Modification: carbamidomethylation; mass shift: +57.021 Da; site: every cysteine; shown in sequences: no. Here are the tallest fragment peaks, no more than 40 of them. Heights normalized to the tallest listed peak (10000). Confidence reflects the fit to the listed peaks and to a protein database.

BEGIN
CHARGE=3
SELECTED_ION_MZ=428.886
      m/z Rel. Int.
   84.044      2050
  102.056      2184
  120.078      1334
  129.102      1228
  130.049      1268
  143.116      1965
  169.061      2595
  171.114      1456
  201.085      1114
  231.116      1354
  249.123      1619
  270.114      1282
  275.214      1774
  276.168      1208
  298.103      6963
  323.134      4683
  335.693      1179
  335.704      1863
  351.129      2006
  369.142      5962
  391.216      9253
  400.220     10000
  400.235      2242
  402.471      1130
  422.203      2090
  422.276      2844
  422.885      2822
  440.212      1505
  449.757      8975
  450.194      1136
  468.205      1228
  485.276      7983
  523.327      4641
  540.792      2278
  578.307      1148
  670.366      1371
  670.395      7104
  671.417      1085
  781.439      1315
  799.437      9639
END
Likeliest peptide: EGEAVEFTFKK
Match probability: 0.99
Alternative assignments: none found
Molecular formula: C59H89N13O19
Monoisotopic mass: 1283.6398 Da
Share of listed intensity explained: 74%
From protein: Protein lin-28 homolog A (LIN28A, Q9H9Z2)
Order not shown by the fragments: G2-E3, F9-K11
Matched peaks: [(422.276, "y3"), (523.327, "y4"), (670.395, "y5"), (335.704, "y5 2+"), (799.437, "y6"), (400.220, "y6 2+"), (449.757, "y7 2+"), (485.276, "y8 2+"), (578.307, "y10 2+"), (129.102, "y1-H2O"), (391.216, "y6-H2O 2+"), (540.792, "y9-H2O 2+"), (169.061, "b2-H2O"), (298.103, "b3-H2O"), (369.142, "b4-H2O"), (102.056, "a1"), (422.885, "p-H2O 3+"), (171.114, "int(AV)"), (249.123, "int(FT)"), (84.044, "imm E-H2O")]

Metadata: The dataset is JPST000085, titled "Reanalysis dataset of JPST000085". This one is from Homo sapiens. Recorded for this sample: strain: 585A1 induced pluripotent stem cell line; material: cells. The digestion used trypsin. Instrument | TripleTOF 5600.